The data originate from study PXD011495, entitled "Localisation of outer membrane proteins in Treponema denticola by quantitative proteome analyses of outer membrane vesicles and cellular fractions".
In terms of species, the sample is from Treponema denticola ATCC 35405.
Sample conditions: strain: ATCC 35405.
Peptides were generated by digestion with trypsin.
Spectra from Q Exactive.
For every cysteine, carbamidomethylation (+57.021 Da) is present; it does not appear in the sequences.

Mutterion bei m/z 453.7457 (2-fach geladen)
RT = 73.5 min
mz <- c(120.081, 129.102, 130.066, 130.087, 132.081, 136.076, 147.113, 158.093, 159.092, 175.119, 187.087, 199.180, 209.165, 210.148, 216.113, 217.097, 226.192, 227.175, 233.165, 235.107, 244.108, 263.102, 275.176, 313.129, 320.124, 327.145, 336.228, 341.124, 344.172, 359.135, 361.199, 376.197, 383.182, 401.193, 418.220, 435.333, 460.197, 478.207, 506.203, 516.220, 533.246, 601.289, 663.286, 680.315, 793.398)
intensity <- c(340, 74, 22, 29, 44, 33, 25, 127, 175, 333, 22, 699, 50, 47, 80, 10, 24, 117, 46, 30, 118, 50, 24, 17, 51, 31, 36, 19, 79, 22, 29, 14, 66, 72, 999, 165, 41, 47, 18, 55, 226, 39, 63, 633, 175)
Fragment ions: y1 +R (175.119), y2 +W (361.199), y3 +G (418.220), y4 +D (533.246), y5 +F (680.315), y6 +L (793.398), b2 +LL (227.175), y1-17 (158.093), y2-17 (344.172), y3-17 (401.193), y4-17 (516.220), y5-17 (663.286), b2-18 (209.165), a2 (199.180), GW-28 internal (216.113), FD-28 internal (235.107), GW internal (244.108), FD internal (263.102), FDG internal (320.124), DGW internal (359.135), FDGW internal (506.203), F immonium (120.081), W immonium (159.092)
Peptide: LLFDGWR (99%)
Calculated monoisotopic mass: 905.4759 Da; Precursor mass error: +1.0 ppm; Intensity explained: 84%; Bonds covered: 6 of 6; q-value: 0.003; Species: Treponema denticola; Residues whose order the peaks leave open: none